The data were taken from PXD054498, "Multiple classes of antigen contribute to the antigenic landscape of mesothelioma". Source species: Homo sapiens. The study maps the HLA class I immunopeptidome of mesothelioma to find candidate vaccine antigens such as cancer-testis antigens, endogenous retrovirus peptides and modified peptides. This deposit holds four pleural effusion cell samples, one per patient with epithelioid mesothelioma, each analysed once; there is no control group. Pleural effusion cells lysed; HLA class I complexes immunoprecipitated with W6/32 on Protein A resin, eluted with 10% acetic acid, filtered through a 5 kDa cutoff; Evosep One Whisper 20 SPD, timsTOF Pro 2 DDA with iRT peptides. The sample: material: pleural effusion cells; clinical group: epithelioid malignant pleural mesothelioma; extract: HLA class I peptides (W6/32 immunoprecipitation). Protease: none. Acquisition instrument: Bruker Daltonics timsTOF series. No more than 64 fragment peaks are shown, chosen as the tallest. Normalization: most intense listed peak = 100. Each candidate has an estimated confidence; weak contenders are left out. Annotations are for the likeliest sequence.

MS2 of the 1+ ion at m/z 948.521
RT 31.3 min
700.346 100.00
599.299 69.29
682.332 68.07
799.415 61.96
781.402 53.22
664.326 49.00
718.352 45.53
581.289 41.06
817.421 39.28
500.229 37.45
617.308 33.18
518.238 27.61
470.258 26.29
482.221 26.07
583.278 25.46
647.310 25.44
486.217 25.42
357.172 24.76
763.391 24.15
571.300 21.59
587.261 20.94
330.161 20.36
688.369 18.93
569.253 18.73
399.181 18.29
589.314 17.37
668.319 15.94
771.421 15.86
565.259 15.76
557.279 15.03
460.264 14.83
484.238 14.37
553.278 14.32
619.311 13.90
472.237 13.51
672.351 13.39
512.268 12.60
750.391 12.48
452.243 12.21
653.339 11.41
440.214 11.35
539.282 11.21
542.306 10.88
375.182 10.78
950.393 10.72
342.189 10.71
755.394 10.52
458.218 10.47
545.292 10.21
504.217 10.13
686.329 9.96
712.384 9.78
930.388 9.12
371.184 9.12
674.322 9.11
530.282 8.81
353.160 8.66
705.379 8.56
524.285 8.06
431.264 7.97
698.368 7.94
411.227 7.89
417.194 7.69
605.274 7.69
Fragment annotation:
b3 330.161
int(SSTV) 375.182
b4-H2O 399.181
b4 417.194
b5-H2O 500.229
b5 518.238
a6 589.314
b6-H2O 599.299
b6 617.308
y7-H2O 688.369
b7-H2O 700.346
b7 718.352
b8-H2O 799.415
b8 817.421
Peptide candidates:
1) LESSTVTVL	firm
Mods: none; Formula: C41H73N9O16; Matched intensity: 37%; Bond coverage: 6 of 8; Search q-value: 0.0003; Neutral mass: 947.514 Da; Order taken from the database: L1-S3